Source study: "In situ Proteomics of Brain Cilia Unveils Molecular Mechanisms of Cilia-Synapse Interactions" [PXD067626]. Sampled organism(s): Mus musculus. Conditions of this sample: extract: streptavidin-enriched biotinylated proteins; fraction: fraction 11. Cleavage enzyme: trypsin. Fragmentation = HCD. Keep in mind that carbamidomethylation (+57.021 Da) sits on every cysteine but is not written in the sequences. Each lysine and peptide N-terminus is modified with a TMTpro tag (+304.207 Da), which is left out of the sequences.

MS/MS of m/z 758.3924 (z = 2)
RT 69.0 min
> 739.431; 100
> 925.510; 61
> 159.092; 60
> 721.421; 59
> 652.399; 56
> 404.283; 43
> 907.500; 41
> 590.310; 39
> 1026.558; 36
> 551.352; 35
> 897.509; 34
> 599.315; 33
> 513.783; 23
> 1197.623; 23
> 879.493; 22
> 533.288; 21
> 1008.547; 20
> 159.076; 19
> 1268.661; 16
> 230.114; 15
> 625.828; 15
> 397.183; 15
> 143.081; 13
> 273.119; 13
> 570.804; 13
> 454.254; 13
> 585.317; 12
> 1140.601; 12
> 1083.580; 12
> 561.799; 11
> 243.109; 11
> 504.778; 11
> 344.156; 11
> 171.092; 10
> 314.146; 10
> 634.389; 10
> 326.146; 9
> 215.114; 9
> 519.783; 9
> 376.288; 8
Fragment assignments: 404.283 b1 +V, 551.352 b2 +F, 652.399 b3 +T, 739.431 b4 +S, 925.510 b5 +W, 1026.558 b6 +T, 1083.580 b7 +G, 1140.601 b8 +G, 1197.623 b9 +G, 1268.661 b10 +A, 159.076 y2-H2O, 230.114 y3-H2O, 634.389 b3-H2O, 721.421 b4-H2O, 907.500 b5-H2O, 1008.547 b6-H2O, 376.288 a1, 143.081 int. AA, 243.109 int. GGGA, 273.119 int. TGGG, 159.092 W immonium
ID: VFTSWTGGGAAAS
Assignment confidence: 0.99
Elemental formula: C62[13C]7H103N15[15N]2O21
Calculated monoisotopic mass: 1514.7690 Da
Precursor error: +0.8 ppm
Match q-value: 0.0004
Protein match: Protease 1 (P15636)
Location: 435-447
Taxon: Achromobacter lyticus
Precursor neutral mass: 1514.770 Da
Specificity: one end was not made by the enzyme